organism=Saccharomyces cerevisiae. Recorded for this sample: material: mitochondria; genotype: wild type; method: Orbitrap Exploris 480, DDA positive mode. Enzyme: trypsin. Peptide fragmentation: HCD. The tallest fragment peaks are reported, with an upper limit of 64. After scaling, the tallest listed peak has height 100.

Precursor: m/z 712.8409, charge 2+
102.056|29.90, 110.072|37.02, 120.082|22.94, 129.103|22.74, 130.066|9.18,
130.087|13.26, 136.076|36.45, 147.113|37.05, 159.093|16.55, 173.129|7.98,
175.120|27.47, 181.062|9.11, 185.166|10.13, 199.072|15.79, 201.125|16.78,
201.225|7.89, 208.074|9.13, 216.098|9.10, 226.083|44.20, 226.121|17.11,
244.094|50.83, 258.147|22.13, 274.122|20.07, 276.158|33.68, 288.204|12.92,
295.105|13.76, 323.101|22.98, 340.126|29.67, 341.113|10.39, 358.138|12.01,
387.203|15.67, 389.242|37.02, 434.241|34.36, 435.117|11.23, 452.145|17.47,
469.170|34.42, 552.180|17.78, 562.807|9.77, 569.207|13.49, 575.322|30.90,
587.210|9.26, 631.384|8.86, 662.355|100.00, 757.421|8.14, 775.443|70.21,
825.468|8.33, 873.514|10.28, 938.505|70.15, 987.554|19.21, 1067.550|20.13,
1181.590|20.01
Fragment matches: 147.11 -> y1, 276.16 -> y2, 389.24 -> y3, 575.32 -> y4, 662.36 -> y5, 775.44 -> y6, 938.51 -> y7, 1067.55 -> y8, 1181.59 -> y9, 244.09 -> b2, 358.14 -> b3, 129.10 -> y1-H2O, 130.09 -> y1-NH3, 258.15 -> y2-H2O, 226.08 -> b2-H2O, 340.13 -> b3-H2O, 341.11 -> b3-NH3, 469.17 -> b4-H2O, 102.06 -> a1, 216.10 -> a2, 173.13 -> int IS-CO, 201.13 -> int IS, 274.12 -> int SW, 387.20 -> int ISW, 136.08 -> immonium Y, 159.09 -> immonium W
Sequence: ENNEYISWLEK
Est. probability: 99%
Could also be: n/a
Precursor error: +3.7 ppm; Bonds covered: 9 of 10; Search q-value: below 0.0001; Protein match: Mitochondrial acidic protein MAM33 (MAM33, P40513); Position in protein: 250-260; Measured neutral mass: 1423.667 Da; Order taken from the database: E1-N2